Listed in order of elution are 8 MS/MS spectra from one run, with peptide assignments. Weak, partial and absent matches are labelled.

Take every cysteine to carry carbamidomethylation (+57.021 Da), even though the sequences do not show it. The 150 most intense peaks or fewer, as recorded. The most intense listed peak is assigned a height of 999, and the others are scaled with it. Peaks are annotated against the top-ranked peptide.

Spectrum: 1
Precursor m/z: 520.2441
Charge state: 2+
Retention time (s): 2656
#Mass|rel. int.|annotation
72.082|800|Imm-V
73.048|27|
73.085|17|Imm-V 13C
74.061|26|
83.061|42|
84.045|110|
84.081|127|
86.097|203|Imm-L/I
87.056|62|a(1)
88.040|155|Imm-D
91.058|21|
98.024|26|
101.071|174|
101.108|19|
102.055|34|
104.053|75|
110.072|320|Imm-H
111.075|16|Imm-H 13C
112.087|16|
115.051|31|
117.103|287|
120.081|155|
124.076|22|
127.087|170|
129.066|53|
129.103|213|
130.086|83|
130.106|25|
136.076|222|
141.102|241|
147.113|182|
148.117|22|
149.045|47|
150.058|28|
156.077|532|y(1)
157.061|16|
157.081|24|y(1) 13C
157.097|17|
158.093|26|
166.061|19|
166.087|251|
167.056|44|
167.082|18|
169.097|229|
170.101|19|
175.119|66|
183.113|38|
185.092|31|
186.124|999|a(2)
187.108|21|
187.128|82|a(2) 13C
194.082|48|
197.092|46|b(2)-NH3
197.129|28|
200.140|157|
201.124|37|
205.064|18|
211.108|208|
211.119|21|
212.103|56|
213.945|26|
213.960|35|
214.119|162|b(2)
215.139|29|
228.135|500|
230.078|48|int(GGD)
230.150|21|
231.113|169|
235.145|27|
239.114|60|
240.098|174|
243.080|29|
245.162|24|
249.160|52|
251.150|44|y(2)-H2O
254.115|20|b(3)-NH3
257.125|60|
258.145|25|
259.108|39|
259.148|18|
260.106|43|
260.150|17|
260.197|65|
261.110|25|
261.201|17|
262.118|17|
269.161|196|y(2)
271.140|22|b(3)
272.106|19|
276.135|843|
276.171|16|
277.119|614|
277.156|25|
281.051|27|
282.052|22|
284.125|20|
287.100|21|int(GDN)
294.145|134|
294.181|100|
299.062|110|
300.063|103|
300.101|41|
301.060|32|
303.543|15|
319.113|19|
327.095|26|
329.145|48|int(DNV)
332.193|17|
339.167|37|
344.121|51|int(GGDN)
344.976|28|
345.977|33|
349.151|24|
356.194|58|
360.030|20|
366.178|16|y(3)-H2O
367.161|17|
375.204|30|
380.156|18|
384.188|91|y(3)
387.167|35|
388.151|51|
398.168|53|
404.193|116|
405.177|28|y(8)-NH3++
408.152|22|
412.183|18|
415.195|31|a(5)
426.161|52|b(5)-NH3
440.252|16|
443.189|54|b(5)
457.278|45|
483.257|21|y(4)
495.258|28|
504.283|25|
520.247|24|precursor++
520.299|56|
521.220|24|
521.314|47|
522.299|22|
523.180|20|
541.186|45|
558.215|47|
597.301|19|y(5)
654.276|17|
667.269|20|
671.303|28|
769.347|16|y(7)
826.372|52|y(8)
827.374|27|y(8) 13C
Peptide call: NVGGDNVDIH
Probability: 75%

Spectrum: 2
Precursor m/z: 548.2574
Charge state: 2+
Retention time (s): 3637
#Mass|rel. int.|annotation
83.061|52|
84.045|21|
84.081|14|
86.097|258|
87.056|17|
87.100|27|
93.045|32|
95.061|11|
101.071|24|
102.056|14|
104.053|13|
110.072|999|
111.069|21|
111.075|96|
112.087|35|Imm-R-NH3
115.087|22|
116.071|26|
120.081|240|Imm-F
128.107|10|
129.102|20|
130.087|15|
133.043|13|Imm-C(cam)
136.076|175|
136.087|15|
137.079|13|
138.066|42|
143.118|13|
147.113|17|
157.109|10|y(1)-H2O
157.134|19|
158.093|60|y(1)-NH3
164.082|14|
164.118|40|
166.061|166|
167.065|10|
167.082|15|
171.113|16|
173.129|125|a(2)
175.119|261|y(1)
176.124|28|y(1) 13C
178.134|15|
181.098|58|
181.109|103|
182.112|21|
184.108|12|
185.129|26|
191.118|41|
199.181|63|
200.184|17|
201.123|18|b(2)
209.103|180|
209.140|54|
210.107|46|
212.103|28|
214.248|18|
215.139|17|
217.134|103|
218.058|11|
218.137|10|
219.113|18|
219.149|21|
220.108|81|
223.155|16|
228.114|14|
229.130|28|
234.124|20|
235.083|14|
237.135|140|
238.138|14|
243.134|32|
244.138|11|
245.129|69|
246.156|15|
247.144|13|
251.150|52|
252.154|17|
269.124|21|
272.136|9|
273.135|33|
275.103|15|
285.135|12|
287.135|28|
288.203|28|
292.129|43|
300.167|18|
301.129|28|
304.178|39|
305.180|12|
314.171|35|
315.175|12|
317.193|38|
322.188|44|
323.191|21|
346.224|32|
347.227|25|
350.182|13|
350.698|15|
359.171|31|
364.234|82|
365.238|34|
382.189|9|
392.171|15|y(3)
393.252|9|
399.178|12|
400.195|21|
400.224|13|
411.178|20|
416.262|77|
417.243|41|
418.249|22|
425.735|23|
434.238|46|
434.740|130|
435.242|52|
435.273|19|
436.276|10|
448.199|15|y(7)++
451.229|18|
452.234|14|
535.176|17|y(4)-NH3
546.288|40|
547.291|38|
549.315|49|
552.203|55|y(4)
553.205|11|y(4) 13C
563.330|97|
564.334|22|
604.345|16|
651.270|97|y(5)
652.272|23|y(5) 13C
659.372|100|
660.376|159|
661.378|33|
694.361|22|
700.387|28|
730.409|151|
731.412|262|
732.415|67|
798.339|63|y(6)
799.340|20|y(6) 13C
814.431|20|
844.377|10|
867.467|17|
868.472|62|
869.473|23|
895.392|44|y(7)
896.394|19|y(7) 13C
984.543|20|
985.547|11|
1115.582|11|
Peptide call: TVPFVCGCR
Probability: 90%
Calculated monoisotopic mass: 1094.5001 Da
Explained intensity: 16%
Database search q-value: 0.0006
Stretches of unproven order: T1-V2, G7-C8

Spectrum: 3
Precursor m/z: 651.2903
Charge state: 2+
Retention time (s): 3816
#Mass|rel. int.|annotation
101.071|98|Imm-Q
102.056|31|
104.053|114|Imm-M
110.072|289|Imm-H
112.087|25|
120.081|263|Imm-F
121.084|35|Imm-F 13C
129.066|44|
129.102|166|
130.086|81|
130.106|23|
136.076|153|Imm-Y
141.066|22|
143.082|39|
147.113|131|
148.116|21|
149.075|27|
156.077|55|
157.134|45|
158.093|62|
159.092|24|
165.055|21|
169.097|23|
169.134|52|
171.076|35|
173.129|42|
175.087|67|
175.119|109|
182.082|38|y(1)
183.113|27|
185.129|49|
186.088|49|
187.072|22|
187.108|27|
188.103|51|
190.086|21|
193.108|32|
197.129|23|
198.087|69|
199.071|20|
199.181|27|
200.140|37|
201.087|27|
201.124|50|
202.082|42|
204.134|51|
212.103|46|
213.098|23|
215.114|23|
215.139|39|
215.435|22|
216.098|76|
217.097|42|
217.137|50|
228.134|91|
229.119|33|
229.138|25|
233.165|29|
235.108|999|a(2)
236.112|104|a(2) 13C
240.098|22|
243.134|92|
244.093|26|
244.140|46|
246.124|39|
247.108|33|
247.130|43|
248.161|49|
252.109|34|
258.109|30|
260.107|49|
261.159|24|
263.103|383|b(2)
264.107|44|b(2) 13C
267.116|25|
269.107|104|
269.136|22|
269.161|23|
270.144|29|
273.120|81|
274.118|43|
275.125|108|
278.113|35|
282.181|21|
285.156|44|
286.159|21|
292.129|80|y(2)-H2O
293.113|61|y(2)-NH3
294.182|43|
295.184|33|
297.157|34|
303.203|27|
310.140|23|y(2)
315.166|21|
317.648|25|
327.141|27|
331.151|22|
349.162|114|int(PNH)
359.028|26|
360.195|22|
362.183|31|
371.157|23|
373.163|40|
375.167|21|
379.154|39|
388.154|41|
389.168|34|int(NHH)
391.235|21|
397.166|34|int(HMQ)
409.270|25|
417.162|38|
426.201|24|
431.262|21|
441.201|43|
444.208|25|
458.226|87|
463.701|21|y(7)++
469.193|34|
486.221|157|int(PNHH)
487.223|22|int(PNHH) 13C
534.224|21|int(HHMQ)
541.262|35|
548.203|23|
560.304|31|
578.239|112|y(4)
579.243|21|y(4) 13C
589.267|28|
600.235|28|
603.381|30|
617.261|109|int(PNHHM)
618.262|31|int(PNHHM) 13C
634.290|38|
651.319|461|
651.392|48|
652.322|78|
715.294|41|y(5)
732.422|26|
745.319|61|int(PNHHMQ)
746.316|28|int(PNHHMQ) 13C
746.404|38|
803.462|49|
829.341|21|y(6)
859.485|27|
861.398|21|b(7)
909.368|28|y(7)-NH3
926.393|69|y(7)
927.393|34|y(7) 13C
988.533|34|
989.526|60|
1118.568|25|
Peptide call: DFLPNHHMQY
Probability: 55%

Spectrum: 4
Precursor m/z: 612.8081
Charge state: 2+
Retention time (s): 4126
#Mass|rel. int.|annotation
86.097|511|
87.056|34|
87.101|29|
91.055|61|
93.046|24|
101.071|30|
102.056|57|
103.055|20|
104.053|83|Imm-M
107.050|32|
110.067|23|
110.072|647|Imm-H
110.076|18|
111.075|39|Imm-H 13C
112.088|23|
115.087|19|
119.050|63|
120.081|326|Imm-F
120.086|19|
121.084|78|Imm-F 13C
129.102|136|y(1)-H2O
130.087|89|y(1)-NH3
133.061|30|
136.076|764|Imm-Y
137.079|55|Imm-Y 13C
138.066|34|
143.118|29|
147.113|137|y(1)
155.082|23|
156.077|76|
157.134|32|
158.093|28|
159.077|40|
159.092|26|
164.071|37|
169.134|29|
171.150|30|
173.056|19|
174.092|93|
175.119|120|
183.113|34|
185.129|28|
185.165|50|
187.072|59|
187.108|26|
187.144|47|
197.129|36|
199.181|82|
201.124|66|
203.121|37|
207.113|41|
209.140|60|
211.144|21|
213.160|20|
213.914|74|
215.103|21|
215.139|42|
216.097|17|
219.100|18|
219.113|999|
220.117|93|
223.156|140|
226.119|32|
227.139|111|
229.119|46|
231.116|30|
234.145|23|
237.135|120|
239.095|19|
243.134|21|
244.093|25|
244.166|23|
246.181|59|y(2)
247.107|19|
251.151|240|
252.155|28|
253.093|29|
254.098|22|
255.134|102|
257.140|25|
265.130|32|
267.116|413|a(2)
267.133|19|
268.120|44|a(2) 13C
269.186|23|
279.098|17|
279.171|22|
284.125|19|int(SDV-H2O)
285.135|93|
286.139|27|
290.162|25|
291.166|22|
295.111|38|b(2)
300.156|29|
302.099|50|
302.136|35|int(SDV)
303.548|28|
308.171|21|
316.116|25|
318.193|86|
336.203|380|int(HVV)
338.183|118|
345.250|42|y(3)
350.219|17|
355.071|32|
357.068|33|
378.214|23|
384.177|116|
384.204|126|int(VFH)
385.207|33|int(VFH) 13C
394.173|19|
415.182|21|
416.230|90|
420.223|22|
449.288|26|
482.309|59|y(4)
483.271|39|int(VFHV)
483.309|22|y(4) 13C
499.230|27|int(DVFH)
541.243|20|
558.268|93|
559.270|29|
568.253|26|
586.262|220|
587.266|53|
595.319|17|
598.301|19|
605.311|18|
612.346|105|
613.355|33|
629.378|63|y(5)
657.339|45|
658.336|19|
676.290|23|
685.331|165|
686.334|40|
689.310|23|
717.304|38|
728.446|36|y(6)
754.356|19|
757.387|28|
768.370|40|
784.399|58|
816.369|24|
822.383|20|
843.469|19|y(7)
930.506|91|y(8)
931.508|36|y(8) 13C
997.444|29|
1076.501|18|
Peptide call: YMSDVFHVVK
Probability: 90%
Calculated monoisotopic mass: 1223.6009 Da
Explained intensity: 37%
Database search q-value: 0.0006
Stretches of unproven order: Y1-M2

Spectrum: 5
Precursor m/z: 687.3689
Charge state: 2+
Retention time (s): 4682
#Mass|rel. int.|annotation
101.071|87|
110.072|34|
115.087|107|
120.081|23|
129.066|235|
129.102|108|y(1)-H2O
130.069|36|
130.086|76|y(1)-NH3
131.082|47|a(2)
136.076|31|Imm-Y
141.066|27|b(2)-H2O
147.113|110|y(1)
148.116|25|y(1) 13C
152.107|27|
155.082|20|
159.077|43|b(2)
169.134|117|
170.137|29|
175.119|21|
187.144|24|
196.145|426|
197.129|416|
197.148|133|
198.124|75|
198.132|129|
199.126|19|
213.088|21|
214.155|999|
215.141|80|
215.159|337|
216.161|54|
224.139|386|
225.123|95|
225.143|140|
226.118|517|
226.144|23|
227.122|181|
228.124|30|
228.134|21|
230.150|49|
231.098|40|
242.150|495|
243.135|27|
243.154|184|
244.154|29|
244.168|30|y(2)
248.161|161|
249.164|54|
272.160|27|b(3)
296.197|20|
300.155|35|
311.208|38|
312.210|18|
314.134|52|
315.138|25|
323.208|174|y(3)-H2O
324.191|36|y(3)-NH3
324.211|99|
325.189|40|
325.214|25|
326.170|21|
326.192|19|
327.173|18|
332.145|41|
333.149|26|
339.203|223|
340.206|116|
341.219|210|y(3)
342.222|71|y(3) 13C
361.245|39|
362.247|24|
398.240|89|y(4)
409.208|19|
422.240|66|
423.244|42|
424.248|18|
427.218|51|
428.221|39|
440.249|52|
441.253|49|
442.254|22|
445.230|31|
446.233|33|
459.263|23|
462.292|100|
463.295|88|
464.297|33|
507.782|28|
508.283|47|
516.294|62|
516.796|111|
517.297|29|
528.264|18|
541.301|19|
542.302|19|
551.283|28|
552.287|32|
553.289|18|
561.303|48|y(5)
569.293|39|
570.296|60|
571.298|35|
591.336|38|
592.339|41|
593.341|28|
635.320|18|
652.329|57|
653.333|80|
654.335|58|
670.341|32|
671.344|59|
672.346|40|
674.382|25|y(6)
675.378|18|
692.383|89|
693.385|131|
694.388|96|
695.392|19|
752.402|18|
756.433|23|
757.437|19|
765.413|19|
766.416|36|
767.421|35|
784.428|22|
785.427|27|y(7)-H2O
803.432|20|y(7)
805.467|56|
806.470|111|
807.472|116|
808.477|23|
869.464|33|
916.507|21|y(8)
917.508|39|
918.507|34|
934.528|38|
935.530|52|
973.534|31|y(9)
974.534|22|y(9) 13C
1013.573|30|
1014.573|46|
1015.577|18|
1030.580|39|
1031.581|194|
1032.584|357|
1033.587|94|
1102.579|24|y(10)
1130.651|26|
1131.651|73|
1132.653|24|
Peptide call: SAIEGIEIYGPPK
Probability: 90%
Calculated monoisotopic mass: 1372.7238 Da
Explained intensity: 11%
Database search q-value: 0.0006
Stretches of unproven order: S1-A2

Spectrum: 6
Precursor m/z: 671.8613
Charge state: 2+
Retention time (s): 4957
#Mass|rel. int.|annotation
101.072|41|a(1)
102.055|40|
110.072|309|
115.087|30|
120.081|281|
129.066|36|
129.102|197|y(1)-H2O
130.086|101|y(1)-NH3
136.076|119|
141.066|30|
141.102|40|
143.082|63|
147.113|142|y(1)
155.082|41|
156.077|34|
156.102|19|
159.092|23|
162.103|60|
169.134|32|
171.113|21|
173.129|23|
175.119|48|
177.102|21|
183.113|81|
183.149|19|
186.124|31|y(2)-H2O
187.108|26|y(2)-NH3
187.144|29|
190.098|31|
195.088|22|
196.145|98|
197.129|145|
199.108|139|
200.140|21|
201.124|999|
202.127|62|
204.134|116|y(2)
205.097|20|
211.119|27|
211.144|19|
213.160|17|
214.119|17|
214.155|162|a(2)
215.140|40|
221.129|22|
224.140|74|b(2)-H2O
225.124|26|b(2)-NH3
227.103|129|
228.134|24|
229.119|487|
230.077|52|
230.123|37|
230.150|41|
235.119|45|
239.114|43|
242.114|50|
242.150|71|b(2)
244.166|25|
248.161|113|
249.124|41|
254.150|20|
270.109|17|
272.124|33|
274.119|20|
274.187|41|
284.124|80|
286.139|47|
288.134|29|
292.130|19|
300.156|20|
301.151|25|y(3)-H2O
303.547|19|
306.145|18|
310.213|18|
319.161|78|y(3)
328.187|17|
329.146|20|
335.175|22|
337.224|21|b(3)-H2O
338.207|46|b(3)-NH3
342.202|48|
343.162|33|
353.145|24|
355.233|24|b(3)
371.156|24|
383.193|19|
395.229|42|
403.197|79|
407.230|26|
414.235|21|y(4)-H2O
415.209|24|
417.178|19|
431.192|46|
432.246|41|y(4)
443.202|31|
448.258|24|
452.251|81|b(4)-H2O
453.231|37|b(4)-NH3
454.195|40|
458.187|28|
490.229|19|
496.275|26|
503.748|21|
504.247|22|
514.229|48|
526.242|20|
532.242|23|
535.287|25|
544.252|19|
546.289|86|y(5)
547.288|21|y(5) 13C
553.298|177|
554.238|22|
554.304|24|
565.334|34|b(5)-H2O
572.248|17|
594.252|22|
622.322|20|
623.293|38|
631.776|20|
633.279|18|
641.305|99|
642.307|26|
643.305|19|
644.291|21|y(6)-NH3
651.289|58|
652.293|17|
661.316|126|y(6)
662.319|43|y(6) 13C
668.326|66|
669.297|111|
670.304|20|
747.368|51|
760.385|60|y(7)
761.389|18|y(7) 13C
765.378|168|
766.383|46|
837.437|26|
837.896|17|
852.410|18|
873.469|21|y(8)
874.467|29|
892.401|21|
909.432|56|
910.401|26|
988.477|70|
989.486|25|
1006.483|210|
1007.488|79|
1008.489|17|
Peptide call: QLLDIVN(+0.98)NLDGK
Probability: 95%
Calculated monoisotopic mass: 1341.7140 Da
Explained intensity: 20%
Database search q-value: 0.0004
Stretches of unproven order: Q1-L2

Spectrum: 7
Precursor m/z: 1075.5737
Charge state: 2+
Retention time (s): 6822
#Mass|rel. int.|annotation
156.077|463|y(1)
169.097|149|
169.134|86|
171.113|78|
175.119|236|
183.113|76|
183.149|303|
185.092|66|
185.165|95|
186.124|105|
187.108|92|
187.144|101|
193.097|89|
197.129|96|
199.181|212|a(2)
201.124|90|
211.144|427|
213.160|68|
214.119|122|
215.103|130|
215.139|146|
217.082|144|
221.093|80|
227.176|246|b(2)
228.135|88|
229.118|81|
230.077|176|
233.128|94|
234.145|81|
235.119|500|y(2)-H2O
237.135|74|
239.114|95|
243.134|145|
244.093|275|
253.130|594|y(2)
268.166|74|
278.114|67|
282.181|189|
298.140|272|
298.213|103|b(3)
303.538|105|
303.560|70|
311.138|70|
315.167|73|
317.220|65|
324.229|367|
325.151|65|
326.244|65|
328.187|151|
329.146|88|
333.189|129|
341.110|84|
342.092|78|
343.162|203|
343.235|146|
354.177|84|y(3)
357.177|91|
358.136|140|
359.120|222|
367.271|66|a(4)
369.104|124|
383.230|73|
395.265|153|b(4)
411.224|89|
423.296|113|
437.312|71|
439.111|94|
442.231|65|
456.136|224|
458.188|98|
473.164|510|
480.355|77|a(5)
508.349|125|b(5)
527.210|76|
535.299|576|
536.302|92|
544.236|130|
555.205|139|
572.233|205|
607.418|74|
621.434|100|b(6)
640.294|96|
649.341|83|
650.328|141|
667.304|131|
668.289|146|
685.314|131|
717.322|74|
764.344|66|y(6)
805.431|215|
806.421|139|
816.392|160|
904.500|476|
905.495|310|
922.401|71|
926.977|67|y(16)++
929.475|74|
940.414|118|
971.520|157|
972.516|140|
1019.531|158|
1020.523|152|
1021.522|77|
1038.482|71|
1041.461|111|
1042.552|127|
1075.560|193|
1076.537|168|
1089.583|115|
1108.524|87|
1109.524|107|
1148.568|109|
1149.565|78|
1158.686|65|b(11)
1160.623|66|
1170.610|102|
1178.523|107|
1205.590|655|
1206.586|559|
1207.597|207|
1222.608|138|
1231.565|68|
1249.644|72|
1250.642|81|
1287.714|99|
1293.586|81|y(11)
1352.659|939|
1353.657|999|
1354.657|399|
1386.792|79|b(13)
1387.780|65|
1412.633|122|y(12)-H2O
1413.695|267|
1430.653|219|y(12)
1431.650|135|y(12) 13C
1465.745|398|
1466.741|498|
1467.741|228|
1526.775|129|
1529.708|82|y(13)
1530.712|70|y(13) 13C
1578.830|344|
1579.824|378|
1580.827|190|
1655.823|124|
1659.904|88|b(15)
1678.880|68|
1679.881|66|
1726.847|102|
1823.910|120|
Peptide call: LLAPILVHTAEEVWSHTPH
Probability: 90%
Calculated monoisotopic mass: 2149.1320 Da
Explained intensity: 15%
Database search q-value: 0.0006
Stretches of unproven order: T9-E11, E12-V13, W14-S15

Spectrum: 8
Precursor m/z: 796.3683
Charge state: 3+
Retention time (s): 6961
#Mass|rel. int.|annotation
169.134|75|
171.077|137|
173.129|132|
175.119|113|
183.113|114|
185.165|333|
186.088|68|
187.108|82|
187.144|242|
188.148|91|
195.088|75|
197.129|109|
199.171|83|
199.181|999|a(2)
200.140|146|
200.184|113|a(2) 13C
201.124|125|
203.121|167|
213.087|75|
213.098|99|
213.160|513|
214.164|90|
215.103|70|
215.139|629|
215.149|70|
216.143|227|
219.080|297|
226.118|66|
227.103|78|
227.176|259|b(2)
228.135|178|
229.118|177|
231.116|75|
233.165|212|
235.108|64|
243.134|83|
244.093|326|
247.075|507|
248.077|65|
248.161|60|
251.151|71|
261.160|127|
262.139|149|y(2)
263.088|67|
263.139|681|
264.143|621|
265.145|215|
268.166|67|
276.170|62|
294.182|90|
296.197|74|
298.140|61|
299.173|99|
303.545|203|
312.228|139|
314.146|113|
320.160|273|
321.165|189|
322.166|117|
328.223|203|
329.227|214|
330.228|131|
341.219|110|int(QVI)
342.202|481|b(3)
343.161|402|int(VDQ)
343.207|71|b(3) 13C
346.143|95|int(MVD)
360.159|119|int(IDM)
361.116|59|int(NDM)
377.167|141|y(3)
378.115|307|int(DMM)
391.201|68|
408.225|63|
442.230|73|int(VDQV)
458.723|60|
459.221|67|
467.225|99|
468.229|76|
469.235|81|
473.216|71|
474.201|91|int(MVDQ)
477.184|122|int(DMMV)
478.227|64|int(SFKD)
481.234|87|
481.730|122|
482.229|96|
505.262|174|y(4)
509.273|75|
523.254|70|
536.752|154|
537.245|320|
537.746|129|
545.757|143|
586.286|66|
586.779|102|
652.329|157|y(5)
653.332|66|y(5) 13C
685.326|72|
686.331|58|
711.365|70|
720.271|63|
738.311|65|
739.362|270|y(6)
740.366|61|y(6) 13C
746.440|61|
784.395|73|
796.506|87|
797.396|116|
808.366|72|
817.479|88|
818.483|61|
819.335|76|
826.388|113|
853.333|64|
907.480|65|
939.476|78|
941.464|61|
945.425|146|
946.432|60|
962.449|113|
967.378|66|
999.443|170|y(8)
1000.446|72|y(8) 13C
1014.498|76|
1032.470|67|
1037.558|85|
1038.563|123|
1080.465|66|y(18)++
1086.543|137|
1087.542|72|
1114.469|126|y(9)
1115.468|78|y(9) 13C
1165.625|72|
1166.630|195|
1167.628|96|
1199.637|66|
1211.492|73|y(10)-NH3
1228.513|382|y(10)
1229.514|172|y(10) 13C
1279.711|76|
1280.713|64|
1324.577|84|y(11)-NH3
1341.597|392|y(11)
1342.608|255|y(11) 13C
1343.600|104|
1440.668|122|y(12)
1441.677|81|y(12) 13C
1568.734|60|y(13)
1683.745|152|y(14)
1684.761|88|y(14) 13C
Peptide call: LIDMMVDQVINDMESFKDDK isolated at M+1
Probability: 99%
Calculated monoisotopic mass: 2385.0902 Da
Explained intensity: 31%
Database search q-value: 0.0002
Stretches of unproven order: M4-V6, M13-E14, D19-K20

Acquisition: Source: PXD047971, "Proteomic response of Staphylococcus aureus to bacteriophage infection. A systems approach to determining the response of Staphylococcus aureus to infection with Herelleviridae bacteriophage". The sample comes from Staphylococcus aureus. Digestion protease: trypsin. The data come from Q Exactive HF.